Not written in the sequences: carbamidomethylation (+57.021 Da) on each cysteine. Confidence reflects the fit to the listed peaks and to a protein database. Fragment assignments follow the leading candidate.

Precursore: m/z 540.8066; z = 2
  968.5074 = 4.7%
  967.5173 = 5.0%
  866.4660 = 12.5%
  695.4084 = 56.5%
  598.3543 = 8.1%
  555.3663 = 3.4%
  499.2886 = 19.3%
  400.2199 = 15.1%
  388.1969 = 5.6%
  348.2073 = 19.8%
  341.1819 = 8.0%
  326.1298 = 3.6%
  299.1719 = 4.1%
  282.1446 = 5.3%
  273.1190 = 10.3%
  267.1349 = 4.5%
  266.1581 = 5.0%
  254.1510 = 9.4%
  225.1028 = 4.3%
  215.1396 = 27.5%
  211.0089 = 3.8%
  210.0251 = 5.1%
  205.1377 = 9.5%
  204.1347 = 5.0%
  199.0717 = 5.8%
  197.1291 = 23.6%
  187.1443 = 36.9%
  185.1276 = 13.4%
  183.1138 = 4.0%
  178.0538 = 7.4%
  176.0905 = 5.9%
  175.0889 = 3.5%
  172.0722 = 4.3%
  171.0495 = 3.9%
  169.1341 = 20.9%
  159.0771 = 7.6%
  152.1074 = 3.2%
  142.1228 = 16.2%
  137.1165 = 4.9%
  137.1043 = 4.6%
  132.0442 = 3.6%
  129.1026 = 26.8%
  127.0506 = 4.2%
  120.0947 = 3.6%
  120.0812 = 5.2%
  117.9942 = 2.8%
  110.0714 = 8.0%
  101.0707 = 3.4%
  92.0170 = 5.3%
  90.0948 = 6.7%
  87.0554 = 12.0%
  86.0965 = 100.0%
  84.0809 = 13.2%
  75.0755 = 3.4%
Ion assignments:
| m/z | ion |
|---|---|
| 86.0965 | Imm-L/I |
| 695.4084 | y6 |
| 187.1443 | a2 |
| 215.1396 | b2 |
| 197.1291 | b2-H2O |
| 348.2073 | y6^2 |
| 499.2886 | y4 |
| 400.2199 | y3 |
| 185.1276 | y1 |
| 866.4660 | y8 |
| 87.0554 | Imm-N |
| 273.1190 | internal TGN |
| 254.1510 | b3-H2O |
| 598.3543 | y5 |
| 159.0771 | internal TG |
| 282.1446 | y2-NH3 |
| 967.5173 | y9 |
| 172.0722 | internal GN |
| 299.1719 | y2 |
Best match: ITGNPVVTNR(+10)
P(correct): 99%
Mods: a heavy SILAC label on R10; Chemical formula: C39[13C]6H79N11[15N]4O15; Calculated mass: 1079.5963 Da; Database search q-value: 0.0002; Species: Homo sapiens; Order not fixed by the main ion series: G3-N4

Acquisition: Biological source: Homo sapiens. Recorded for this sample: strain: HEK293; material: cells; extract: streptavidin pulldown; silac mix: light naive cells vs heavy SBP-tagged eIF4A1-expressing cells. Cleavage enzyme: trypsin. Run on Q Exactive.